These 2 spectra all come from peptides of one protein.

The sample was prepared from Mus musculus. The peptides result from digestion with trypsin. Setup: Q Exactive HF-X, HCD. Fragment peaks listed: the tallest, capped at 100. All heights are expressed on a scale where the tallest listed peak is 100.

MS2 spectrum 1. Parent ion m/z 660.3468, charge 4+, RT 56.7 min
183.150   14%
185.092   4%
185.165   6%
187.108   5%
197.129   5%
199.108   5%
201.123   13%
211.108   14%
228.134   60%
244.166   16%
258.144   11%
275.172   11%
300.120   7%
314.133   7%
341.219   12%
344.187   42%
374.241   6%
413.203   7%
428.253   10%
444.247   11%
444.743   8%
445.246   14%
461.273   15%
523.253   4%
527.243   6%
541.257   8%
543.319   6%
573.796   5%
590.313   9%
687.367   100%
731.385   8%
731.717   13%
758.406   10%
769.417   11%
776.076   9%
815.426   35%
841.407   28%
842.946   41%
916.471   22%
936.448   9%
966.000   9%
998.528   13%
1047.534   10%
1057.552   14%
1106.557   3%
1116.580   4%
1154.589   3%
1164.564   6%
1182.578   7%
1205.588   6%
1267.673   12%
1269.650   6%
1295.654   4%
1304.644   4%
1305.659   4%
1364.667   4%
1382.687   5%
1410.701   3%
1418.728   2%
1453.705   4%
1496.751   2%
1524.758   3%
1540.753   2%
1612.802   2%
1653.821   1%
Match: VQISPDSGGLPERSVSLTGAPESVQK
Certainty: 0.99
Peak identities: int SP (185.09), int SV (187.11), int IS (201.12), b2-NH3 (211.11), b2 (228.13), y2-NH3 (258.14), y2 (275.17), int SPD (300.12), int PES (314.13), b3 (341.22), y6++ (344.19), y3 (374.24), int ISPD (413.20), b4 (428.25), y4-NH3 (444.25), y4 (461.27), int PDSGGL (527.24), y5 (590.31), y6 (687.37), y7 (758.41), y8 (815.43), b9 (841.41), y16++ (842.95), y9 (916.47), y21++ (1057.55), y11 (1116.58)

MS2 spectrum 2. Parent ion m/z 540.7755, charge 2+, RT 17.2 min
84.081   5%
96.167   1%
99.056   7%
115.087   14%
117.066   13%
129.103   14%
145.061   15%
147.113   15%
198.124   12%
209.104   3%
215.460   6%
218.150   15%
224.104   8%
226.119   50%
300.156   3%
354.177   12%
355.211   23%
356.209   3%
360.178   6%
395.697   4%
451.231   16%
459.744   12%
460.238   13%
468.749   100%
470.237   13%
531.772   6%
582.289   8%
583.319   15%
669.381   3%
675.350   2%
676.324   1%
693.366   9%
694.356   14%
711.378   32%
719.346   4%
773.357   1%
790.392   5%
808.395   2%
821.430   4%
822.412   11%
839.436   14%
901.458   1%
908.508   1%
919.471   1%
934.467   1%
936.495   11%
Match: GSPQQIDHAK
Certainty: 0.99
Peak identities: imm. K-NH3 (84.08), a2 (117.07), y1-H2O (129.10), b2 (145.06), y1 (147.11), int PQ-CO (198.12), int HA (209.10), y2 (218.15), b3-H2O (224.10), int PQ (226.12), int PQQ (354.18), y3 (355.21), y8-H2O++ (459.74), y8-NH3++ (460.24), y8++ (468.75), y4 (470.24), precursor-H2O++ (531.77), int PQQID (582.29), y5 (583.32), y6-H2O (693.37), y6-NH3 (694.36), y6 (711.38), int PQQIDH (719.35), y7-H2O (821.43), y7-NH3 (822.41), y7 (839.44), y8-NH3 (919.47), y8 (936.50)

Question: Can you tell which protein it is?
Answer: Far upstream element-binding protein 2 (Khsrp, Q3U0V1).

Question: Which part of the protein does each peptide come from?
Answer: VQISPDSGGLPERSVSLTGAPESVQK (179-204), GSPQQIDHAK (480-489).

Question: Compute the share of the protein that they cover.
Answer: Together they cover 36 out of 748 residues (5%).